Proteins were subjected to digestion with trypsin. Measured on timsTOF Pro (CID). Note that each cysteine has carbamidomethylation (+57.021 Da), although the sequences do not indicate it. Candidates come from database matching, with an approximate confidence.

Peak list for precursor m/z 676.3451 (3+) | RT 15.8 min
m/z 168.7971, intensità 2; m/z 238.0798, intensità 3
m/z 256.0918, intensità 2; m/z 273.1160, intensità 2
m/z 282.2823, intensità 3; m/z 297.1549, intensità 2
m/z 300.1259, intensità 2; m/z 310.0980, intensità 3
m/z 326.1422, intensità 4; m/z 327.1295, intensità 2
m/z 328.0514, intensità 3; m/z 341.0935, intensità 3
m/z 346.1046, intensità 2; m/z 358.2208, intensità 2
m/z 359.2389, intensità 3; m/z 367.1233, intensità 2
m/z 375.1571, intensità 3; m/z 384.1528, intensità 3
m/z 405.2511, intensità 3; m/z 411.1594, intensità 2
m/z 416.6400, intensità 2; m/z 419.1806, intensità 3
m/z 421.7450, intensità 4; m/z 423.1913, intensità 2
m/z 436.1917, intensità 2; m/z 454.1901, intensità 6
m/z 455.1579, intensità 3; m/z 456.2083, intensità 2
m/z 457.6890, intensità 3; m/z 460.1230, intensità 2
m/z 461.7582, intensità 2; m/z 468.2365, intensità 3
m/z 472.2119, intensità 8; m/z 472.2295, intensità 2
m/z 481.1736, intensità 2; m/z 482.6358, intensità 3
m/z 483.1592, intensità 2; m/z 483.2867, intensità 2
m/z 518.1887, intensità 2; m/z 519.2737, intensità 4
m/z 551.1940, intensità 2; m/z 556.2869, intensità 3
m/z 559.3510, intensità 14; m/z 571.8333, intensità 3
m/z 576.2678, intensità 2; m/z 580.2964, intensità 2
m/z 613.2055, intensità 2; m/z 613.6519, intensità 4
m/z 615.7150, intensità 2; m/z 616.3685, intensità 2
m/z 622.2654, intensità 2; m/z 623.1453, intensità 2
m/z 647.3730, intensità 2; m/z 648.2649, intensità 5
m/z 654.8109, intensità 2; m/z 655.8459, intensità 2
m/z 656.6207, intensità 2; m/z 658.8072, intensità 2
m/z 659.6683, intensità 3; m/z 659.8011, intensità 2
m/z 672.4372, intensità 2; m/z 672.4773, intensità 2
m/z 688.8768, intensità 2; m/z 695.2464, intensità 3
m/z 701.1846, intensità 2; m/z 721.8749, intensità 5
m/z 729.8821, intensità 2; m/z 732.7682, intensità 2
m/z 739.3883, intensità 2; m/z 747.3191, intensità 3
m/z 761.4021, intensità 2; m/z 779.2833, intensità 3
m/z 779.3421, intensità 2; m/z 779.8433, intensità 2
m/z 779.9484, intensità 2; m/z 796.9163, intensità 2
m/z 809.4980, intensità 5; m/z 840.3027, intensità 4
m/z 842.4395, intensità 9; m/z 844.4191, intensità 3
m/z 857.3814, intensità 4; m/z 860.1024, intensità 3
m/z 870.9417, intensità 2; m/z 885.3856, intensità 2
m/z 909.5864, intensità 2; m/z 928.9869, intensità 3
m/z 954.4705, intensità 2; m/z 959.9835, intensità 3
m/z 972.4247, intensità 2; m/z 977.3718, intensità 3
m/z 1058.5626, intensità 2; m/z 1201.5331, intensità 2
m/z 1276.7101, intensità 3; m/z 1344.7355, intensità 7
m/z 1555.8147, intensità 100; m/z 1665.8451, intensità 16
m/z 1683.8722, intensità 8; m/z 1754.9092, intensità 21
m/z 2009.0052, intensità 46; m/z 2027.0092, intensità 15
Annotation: y3+ +ALR = 359.2389, y5+ +VT = 559.3510, y6+ +L = 672.4372, y7+ +H = 809.4980, y7++ = 405.2511, y10++ +SFV = 571.8333, y12+ +DS = 1344.7355, y13++ +N = 729.8821, y14+ +P = 1555.8147, y15+ +Q = 1683.8722, y15++ = 842.4395, y16+ +A = 1754.9092, b3+ +NGT = 273.1160, b5+ +AQ = 472.2119, y15-H2O+ = 1665.8451, b3-NH3+ = 256.0918, b4-H2O+ = 326.1422, b4-NH3+ = 327.1295, prec+ = 2027.0092, int(AQP) = 297.1549
Sequences that fit:
#1 NGTAQPNDSSFVHLVTALR | 0.99
Elemental formula: C87H139N27O29
Theoretical neutral mass: 2026.0232 Da
Precursor error: -4.8 ppm
Observed mass: 2026.013 Da
Specificity: one end was not made by the enzyme
Order not fixed by the main ion series: N1-T3, D8-S9, S10-V12, V15-T16, A17-R19